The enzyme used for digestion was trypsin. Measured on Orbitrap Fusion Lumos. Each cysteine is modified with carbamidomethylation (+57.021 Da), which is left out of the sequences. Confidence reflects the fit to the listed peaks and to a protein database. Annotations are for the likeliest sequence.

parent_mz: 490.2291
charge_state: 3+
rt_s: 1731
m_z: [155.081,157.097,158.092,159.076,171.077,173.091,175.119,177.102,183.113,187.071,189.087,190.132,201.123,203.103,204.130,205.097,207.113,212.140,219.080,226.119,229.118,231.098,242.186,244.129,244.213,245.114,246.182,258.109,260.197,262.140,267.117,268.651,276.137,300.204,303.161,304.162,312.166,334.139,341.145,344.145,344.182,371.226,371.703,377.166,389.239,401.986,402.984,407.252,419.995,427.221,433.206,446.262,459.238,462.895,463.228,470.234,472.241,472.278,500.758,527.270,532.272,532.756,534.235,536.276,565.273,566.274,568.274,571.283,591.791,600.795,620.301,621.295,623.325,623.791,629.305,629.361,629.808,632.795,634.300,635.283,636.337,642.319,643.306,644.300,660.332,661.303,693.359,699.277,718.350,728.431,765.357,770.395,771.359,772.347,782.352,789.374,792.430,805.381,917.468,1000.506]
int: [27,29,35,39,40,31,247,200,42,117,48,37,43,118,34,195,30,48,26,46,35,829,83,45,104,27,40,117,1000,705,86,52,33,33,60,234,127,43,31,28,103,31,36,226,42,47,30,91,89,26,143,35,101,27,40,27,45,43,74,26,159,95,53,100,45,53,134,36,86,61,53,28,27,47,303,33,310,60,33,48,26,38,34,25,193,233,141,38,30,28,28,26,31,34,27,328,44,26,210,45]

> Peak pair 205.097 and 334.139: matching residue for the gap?
The gap amounts to 129.042; the matching residue is glutamate (E) at residue mass 129.043.

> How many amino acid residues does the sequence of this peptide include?
Its length is 12 residues.

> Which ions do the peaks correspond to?
| m/z | ion |
|---|---|
| 175.119 | y1 +R |
| 304.162 | y2 +E |
| 433.206 | y3 +E |
| 532.272 | y4 +V |
| 660.332 | y5 +Q |
| 789.374 | y6 +E |
| 917.468 | y7 +K |
| 459.238 | y7^2+ |
| 532.756 | y8^2+ +M[Oxidation] |
| 568.274 | y9^2+ +A |
| 632.795 | y10^2+ +E |
| 661.303 | y11^2+ +G |
| 205.097 | b2 +FG |
| 334.139 | b3 +E |
| 158.092 | y1-NH3 |
| 642.319 | y5-H2O |
| 643.306 | y5-NH3 |
| 771.359 | y6-H2O |
| 772.347 | y6-NH3 |
| 1000.506 | y8-CH4SO |
| 500.758 | y8-CH4SO^2+ |
| 536.276 | y9-CH4SO^2+ |
| 600.795 | y10-CH4SO^2+ |
| 623.791 | y10-H2O^2+ |
| 629.305 | y11-CH4SO^2+ |
| 177.102 | a2 |
| 258.109 | int GEA |
| 629.808 | y11-CH4SO^2+ isotope |

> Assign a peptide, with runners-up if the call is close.
FGEAM[Oxidation]KEQVEER
How sure: firm
Other possibilities: -

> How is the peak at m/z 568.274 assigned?
The ion y9^2+ accounts for m/z 568.274: the last 9 residues (AMKEQVEER), charge 2+.

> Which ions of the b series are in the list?
b2 and b3.

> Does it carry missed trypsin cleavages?
1, namely after K6.